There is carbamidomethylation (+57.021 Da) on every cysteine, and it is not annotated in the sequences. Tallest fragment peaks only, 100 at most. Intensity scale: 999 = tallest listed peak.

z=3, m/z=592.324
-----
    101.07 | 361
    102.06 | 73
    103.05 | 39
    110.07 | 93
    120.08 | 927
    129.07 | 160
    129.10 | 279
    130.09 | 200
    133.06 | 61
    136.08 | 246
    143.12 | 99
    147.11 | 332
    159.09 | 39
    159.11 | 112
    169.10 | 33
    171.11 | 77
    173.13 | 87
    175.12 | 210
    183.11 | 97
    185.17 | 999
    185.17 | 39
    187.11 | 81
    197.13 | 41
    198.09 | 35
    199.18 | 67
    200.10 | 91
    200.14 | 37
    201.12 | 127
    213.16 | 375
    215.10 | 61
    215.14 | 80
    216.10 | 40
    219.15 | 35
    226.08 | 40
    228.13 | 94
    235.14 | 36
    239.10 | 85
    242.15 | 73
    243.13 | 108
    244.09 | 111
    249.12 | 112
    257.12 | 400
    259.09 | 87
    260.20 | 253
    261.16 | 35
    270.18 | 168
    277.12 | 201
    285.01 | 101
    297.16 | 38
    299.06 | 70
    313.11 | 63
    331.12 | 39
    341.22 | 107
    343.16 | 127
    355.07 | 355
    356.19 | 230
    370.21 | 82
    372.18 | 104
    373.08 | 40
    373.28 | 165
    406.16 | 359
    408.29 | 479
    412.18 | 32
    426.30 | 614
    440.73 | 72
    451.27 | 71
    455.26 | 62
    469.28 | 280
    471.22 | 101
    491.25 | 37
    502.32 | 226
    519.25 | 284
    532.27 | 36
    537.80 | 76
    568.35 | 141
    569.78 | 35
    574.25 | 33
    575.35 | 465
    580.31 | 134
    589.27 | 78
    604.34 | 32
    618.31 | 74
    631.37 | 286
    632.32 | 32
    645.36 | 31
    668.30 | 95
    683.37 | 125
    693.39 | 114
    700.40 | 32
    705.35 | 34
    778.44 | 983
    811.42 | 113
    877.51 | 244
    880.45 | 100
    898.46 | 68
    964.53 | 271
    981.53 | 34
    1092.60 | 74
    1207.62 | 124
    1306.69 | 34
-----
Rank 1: VIGAQVDQSVFEELIK
P(correct): 99%
Other possibilities: n/a
Modifications: none | Elemental formula: C80H131N19O26 | Calculated mass: 1773.9513 Da | Protein match: TBC1 domain family member 8 (TBC1D8, O95759) | Residues: 629-644 | Organism: Homo sapiens | Precursor neutral mass: 1773.950 Da
Peak assignments: 101.07 is Imm-Q, 102.06 is Imm-E, 120.08 is Imm-F, 129.07 is internal-GA, 129.10 is y1-H2O, 130.09 is y1-NH3, 143.12 is internal-IG-CO, 147.11 is y1, 159.11 is internal-SV-CO, 169.10 is internal-SV-H2O, 171.11 is internal-IG, 185.17 is a2, 187.11 is internal-SV, 198.09 is internal-QS-H2O, 200.10 is internal-AQ, 200.14 is internal-QV-CO, 213.16 is b2, 215.10 is internal-VD, 215.14 is internal-EL-CO, 216.10 is internal-QS, 228.13 is internal-QV, 242.15 is internal-IGA, 243.13 is internal-EL, 244.09 is internal-DQ, 249.12 is internal-FE-CO, 257.12 is internal-GAQ, 259.09 is internal-EE, 260.20 is y2, 270.18 is b3, 277.12 is internal-FE, 313.11 is internal-DQS-H2O, 331.12 is internal-DQS, 341.22 is b4, 343.16 is internal-QVD, 356.19 is internal-GAQV, 370.21 is internal-IGAQ, 372.18 is internal-EEL, 373.28 is y3, 406.16 is internal-FEE, 451.27 is b5-H2O, 469.28 is b5, 471.22 is internal-QVDQ, 502.32 is y4, 519.25 is internal-FEEL, 537.80 is y9-H2O++, 568.35 is b6, 631.37 is y5, 683.37 is b7, 778.44 is y6, 811.42 is b8, 877.51 is y7, 880.45 is b9-H2O, 898.46 is b9, 964.53 is y8, 1092.60 is y9, 1207.62 is y10, 1306.69 is y11

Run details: Organism: Homo sapiens. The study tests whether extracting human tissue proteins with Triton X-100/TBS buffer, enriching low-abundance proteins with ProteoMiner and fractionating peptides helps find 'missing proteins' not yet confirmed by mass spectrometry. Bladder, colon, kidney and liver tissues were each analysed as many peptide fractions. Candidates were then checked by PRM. The digestion used trypsin. Fragmentation: HCD.